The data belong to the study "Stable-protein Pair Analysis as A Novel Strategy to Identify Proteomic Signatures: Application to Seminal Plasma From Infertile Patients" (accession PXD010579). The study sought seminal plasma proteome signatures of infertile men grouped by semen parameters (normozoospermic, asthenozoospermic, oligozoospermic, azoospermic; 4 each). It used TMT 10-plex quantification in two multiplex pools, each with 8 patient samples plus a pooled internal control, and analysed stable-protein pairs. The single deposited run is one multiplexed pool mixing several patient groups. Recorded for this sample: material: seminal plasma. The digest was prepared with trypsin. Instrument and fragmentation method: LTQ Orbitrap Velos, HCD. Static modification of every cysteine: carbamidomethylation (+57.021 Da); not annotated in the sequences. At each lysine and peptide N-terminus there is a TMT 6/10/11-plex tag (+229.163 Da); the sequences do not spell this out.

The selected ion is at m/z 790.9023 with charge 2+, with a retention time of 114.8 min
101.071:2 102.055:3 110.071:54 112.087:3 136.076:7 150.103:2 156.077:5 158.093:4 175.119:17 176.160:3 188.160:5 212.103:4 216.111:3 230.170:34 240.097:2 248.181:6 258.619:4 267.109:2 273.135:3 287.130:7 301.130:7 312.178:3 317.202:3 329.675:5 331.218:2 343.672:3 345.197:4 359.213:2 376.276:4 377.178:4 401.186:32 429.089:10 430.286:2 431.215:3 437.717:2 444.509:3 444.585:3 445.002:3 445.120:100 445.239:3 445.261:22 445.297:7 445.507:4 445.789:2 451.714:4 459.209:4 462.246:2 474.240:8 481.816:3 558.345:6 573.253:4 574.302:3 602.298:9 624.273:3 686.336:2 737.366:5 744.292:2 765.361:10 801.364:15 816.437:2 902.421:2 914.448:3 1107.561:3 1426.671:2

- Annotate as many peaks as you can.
  101.071 -> immonium Q; 102.055 -> immonium E; 110.071 -> immonium H; 112.087 -> immonium R-NH3; 136.076 -> immonium Y; 158.093 -> y1-NH3; 175.119 -> y1; 230.170 -> tag ion; 331.218 -> a1; 359.213 -> b1; 451.714 -> b5++; 474.240 -> b2; 574.302 -> a3; 602.298 -> b3; 737.366 -> a4; 765.361 -> b4; 816.437 -> y6; 902.421 -> b5; 1107.561 -> y8

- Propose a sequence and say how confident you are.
  1. EDQYHYLLDR (prob. 0.95)

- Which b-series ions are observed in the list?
  b1, b2, b3, b4 and b5.

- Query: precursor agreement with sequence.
  Referenced to the computed m/z of 790.8990, the error is +4.2 ppm.

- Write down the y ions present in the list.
  y1, y6 and y8.